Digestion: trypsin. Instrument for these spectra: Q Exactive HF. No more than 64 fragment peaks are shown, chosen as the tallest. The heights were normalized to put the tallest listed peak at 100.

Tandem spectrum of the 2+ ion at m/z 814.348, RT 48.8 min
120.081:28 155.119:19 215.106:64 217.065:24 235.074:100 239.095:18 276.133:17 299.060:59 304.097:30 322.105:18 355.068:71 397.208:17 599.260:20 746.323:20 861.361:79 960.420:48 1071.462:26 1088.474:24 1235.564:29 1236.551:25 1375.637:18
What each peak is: y3 397.21, y5 599.26, y6 746.32, y7 861.36, y8 960.42, y9 1088.47, y10 1235.56, b2 235.07, b3 322.11, y9-NH3 1071.46, y12-H2O 1375.64, b2-H2O 217.07, b3-H2O 304.10, int(FQ) 276.13, imm. F 120.08
Suggested sequence: M[Oxidation]SSAFQVDFSDYSK
How sure: 0.99
Runners-up: none
Molecular formula: C71H102N16O26S | Matched intensity: 66% | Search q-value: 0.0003 | Measured neutral mass: 1626.681 Da | Order not shown by the fragments: M1-S2, S10-D11, Y12-K14